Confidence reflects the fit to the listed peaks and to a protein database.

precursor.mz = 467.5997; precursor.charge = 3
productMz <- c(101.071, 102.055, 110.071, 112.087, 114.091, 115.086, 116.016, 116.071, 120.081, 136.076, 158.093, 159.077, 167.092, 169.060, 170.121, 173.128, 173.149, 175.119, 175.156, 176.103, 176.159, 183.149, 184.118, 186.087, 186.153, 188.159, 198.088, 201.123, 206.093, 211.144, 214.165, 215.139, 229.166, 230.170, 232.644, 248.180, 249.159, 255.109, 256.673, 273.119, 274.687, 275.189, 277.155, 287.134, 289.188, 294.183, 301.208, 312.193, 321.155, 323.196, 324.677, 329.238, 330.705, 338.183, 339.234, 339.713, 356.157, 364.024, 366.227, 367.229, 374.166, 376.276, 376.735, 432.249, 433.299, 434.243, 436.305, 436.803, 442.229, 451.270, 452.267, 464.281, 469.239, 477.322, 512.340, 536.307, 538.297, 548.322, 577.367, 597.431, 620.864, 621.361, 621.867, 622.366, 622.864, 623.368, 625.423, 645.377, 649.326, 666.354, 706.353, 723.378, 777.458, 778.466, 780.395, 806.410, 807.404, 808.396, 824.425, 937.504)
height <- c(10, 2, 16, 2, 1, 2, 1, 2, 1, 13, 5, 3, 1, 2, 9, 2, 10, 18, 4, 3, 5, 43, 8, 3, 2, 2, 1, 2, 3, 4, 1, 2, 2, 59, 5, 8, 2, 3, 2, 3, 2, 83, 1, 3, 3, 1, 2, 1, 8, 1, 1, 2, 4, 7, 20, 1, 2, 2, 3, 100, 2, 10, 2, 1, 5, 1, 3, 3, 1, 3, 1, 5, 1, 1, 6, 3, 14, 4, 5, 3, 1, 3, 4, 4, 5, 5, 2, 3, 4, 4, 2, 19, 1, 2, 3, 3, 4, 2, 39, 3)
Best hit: [TMT6plex]-HPITGQSLYR (secure)
PTMs: a TMT 6/10/11-plex tag on the N-terminus
Share of listed intensity explained: 65%
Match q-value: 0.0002
Precursor neutral mass: 1399.777 Da
Residues the ladder does not order: none
Explained peaks: 101.071 [immonium Q], 110.071 [immonium H], 112.087 [immonium R-NH3], 136.076 [immonium Y], 158.093 [y1-NH3], 159.077 [int TG], 173.128 [int SL-CO], 175.119 [y1], 183.149 [int PI-CO], 184.118 [b1++], 186.087 [int GQ], 201.123 [int SL], 211.144 [int PI], 215.139 [int IT], 230.170 [intact tag], 232.644 [b2++], 249.159 [int LY-CO], 255.109 [int GQS-H2O], 273.119 [int GQS], 277.155 [int LY], 287.134 [int TGQ], 289.188 [b3++], 294.183 [int PIT-H2O], 312.193 [int PIT], 321.155 [y2-NH3], 324.677 [y5-H2O++], 330.705 [b4-H2O++], 338.183 [y2], 339.234 [a1], 339.713 [b4++], 367.229 [b1], 374.166 [int TGQS], 432.249 [b6++], 434.243 [y3-NH3], 451.270 [y3], 464.281 [b2], 538.297 [y4], 577.367 [b3], 649.326 [y5-NH3], 666.354 [y5], 706.353 [y6-NH3], 723.378 [y6], 806.410 [y7-H2O], 807.404 [y7-NH3], 824.425 [y7], 937.504 [y8]

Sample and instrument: Sample organism: Canis lupus. Conditions of this sample: material: serum. Enzyme used for proteolysis: trypsin. MS used: Q Exactive.